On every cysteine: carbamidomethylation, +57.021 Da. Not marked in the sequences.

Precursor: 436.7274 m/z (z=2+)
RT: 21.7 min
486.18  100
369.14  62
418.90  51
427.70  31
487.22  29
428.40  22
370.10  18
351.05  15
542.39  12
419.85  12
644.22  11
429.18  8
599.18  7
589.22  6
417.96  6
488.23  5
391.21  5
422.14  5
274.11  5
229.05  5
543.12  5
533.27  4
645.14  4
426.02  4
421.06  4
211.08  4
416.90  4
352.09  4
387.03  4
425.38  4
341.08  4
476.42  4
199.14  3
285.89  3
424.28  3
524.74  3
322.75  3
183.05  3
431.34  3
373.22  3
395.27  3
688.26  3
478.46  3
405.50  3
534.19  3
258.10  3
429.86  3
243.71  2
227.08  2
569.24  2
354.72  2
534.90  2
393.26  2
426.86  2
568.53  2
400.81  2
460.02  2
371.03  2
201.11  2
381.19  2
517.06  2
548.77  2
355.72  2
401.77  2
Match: EVGTPDVR
Probability: 80%
Alternatives: another sequence or form (20%)
Interpreted peaks:
  274.11 y2 +VR
  486.18 y4 +PD
  644.22 y6 +GT
  229.05 b2 +EV
  387.03 b4 +GT
  599.18 b6 +PD
  569.24 y5-H2O
  211.08 b2-H2O
  369.14 b4-H2O
  201.11 a2
  258.10 a3
  427.70 parent-H2O^2
  428.40 parent-NH3^2
  370.10 b4-H2O+i
  487.22 y4+i
  645.14 y6+i

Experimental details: The digesting enzyme was trypsin. How were the ions fragmented? By CID. Low-resolution MS/MS; allow 0.5 m/z on fragment masses.